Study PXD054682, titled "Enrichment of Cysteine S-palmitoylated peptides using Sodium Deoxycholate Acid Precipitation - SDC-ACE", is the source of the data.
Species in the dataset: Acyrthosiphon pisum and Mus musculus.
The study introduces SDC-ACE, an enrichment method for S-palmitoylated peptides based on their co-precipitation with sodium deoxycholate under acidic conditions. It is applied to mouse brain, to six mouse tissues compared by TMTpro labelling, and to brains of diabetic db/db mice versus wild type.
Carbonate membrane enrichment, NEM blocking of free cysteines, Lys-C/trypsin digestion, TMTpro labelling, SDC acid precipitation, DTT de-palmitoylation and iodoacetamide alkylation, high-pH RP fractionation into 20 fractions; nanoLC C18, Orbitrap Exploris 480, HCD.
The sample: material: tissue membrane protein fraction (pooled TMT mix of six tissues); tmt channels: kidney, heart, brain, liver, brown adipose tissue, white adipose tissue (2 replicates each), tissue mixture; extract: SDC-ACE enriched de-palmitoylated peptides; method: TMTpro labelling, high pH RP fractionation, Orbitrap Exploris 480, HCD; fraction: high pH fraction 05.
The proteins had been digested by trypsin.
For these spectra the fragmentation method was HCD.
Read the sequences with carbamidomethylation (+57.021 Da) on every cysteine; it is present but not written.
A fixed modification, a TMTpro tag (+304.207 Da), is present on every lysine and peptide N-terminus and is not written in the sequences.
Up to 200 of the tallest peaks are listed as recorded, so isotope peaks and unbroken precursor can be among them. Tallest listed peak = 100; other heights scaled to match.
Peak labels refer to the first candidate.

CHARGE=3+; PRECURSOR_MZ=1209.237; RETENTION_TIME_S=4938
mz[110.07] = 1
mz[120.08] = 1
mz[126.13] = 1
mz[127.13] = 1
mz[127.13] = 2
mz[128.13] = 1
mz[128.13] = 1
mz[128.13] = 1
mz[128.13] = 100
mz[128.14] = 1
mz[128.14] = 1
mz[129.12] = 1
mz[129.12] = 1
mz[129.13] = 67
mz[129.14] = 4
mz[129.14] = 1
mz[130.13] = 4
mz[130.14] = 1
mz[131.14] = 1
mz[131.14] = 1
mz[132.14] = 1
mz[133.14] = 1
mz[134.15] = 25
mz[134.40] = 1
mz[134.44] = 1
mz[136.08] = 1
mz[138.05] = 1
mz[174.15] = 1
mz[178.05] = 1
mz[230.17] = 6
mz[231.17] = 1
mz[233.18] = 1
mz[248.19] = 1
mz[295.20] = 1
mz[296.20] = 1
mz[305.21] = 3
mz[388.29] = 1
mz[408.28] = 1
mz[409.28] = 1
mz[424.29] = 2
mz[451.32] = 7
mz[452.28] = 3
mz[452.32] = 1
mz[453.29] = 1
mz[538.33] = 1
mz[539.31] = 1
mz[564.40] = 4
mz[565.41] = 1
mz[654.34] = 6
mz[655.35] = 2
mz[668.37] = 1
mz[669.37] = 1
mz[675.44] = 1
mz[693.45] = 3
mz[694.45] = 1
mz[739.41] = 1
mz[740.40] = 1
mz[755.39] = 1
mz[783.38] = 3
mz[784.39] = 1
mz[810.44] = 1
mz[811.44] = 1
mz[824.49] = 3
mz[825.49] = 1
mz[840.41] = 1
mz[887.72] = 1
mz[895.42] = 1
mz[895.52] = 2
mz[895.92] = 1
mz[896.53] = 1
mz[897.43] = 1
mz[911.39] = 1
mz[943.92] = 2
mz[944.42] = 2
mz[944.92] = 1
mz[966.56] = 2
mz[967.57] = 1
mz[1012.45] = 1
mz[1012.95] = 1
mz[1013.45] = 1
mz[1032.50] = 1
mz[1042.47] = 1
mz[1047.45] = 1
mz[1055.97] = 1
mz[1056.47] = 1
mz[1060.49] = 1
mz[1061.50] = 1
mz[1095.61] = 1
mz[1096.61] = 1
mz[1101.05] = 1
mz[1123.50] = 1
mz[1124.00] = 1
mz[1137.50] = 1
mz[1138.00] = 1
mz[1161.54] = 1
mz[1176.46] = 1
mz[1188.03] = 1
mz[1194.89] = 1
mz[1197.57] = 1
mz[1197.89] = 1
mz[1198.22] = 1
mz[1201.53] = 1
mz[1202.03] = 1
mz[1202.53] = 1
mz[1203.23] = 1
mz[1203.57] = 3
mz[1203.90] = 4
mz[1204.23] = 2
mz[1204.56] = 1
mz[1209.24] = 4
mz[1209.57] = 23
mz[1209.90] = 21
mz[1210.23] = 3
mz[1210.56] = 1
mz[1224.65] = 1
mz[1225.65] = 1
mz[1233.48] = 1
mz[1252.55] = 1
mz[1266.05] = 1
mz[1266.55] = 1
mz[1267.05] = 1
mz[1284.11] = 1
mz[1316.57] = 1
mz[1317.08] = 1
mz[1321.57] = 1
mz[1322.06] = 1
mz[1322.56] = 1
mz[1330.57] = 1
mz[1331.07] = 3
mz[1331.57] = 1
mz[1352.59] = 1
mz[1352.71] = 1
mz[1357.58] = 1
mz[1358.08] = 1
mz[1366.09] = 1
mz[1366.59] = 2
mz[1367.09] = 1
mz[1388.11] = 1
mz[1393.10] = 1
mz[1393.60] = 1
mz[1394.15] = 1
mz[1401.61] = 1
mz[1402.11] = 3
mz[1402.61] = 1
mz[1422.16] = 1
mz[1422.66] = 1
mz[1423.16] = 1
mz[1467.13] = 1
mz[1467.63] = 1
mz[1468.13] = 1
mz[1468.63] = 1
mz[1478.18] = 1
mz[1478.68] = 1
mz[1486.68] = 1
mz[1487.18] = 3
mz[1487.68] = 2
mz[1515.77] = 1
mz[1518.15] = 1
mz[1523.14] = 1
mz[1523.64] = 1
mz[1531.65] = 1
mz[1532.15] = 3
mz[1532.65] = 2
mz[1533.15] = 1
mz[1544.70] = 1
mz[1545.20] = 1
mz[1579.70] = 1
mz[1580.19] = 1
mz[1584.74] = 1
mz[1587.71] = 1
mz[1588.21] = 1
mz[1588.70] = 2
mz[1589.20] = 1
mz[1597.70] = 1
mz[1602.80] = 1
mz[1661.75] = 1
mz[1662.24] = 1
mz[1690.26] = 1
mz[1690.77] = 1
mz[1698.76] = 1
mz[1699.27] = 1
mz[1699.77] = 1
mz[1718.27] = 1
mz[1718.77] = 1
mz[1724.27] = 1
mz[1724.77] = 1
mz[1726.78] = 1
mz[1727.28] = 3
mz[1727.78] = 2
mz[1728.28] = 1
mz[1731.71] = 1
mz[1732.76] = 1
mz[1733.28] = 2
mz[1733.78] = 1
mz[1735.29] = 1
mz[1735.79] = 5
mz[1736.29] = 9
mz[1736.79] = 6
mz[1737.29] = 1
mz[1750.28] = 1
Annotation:
128.13: reporter
129.13: reporter
134.15: reporter
451.32: y1
654.34: b3
1209.24: precursor 3+
564.40: y2
129.14: reporter
130.13: reporter
1203.90: precursor-NH3 3+ iso1
452.28: b1
1532.15: b23 2+ iso1
824.49: y4
693.45: y3
1203.57: precursor-NH3 3+
305.21: intact tag
1487.18: y22 2+ iso1
1331.07: b19 2+ iso1
1402.11: b21 2+ iso1
783.38: b4
895.52: y5
966.56: y6
127.13: reporter
943.92: b13 2+
944.42: b13 2+ iso1
1588.70: y24 2+ iso2
1366.59: b20 2+ iso1
1532.65: b23 2+ iso2
1204.23: precursor-NH3 3+ iso2
1487.68: y22 2+ iso2
424.29: a1
655.35: b3 iso1
1330.57: b19 2+
128.13: reporter
1422.66: y21 2+ iso1
128.13: reporter
1402.61: b21 2+ iso2
1331.57: b19 2+ iso2
1095.61: y7
1266.55: b18 2+ iso1
133.14: reporter
1467.63: b22 2+ iso1
1202.03: b17 2+ iso1
1588.21: y24 2+ iso1
1367.09: b20 2+ iso2
1401.61: b21 2+
1366.09: b20 2+
897.43: b6
1531.65: b23 2+
539.31: b2
1589.20: y24 2+ iso3
967.57: y6 iso1
1468.13: b22 2+ iso2
1266.05: b18 2+
825.49: y4 iso1
127.13: reporter
1060.49: b7
1478.18: y22-NH3 2+
1423.16: y21 2+ iso2
452.32: y1 iso1
896.53: y5 iso1
1012.95: b14 2+ iso1
1486.68: y22 2+
565.41: y2 iso1
131.14: reporter
131.14: reporter
1012.45: b14 2+
944.92: b13 2+ iso2
840.41: b5
1224.65: y8
110.07: imm H
132.14: reporter
694.45: y3 iso1
1138.00: b16 2+ iso1
1201.53: b17 2+
1267.05: b18 2+ iso2
128.14: reporter
784.39: b4 iso1
1422.16: y21 2+
1478.68: y22-NH3 2+ iso1
1056.47: b15 2+ iso1
1467.13: b22 2+
128.14: reporter
755.39: a4
1203.23: precursor-H2O 3+
1096.61: y7 iso1
126.13: reporter
453.29: b1 iso1
1322.56: b9 iso1
1523.64: b23-NH3 2+ iso1
1202.53: b17 2+ iso2
1393.60: b21-NH3 2+ iso1
1321.57: b9
1055.97: b15 2+
1032.50: a7
129.14: reporter
1161.54: b8
675.44: y3-H2O
136.08: imm Y
120.08: imm F
1137.50: b16 2+
1523.14: b23-NH3 2+
130.14: reporter
1352.71: y9
1393.10: b21-NH3 2+
1587.71: y24 2+
1468.63: b22 2+ iso3
1061.50: b7 iso1
128.13: reporter
1357.58: b20-NH3 2+
1515.77: y10
1597.70: b11-H2O
1358.08: b20-NH3 2+ iso1
1225.65: y8 iso1
1047.45: b15-NH3 2+
1533.15: b23 2+ iso3
129.12: reporter
1013.45: b14 2+ iso2
1204.56: precursor-NH3 3+ iso3
1602.80: y11
1042.47: b7-H2O
Best candidate: FSDEGGYTCFFRDHSYQEEAAMELK (0.99)
Modifications: only the fixed ones
Elemental formula: C148[13C]14H235N35[15N]4O51S2
Explained intensity: 75%
Bonds covered: 21 of 24
Observed mass: 3624.689 Da